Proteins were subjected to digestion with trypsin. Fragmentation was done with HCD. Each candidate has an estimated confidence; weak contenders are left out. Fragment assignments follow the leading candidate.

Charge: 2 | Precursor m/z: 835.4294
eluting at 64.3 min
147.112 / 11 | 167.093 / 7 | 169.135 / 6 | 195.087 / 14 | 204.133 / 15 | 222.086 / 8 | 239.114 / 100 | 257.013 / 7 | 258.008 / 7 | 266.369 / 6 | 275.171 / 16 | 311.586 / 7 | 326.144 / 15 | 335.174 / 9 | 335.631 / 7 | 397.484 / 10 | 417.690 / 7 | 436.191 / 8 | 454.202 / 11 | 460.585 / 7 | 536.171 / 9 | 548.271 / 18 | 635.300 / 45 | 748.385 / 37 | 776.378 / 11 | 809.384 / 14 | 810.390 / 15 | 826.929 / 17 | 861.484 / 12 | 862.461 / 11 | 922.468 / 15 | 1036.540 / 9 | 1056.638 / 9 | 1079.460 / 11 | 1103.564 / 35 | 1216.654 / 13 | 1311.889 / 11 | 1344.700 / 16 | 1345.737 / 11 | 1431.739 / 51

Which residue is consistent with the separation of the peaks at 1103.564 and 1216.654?
The gap amounts to 113.090; the matching residue is leucine or isoleucine (L/I) at residue mass 113.084.

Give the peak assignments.
147.112 = y1, 204.133 = y2, 239.114 = b2, 275.171 = y3, 326.144 = b3, 436.191 = b4-H2O, 454.202 = b4, 548.271 = y6, 635.300 = y7, 748.385 = y8, 776.378 = y15-NH3^2, 809.384 = b7, 810.390 = b7 M+1, 826.929 = prec-NH3^2, 861.484 = y9, 922.468 = b8, 1103.564 = y11, 1216.654 = y12, 1344.700 = y13, 1431.739 = y14

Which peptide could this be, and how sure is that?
{"THSQINQILSSGEAGK": "99%"}

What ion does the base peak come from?
m/z 239.114 is due to b2, that is, the first 2 residues (TH), charge 1+.

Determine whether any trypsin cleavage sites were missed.
No, none.

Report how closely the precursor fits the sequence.
A theoretical m/z of 835.4288 puts the error at +0.7 ppm.

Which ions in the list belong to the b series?
b2, b3, b4, b7 and b8.